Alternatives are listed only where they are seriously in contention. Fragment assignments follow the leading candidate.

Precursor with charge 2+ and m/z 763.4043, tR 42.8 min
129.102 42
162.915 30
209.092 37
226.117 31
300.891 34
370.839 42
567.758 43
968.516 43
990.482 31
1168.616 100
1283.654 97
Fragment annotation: 968.516 (y8), 1168.616 (y10 +SL), 1283.654 (y11 +D), 226.117 (b2-NH3)
Top candidate: NKDSLYFIATPTR - 90%
Chemical formula: C69H108N18O21; Theoretical neutral mass: 1524.7936 Da; Bonds covered: 3 of 12; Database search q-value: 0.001; Protein's organism: Saccharomyces cerevisiae; Residues the ladder does not order: N1-K2, S4-L5, Y6-R13

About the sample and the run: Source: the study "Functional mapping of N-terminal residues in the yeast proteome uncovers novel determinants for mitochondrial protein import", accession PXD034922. Origin (species): Saccharomyces cerevisiae. Recorded for this sample: strain: BY4741; material: cells; genotype: NAT3-protein A tagged; treatment: bait Nat3p (NatB); extract: IgG affinity purification of translating ribosomes (sel-TRAP). The protease used was trypsin. Acquisition: HCD on Q Exactive.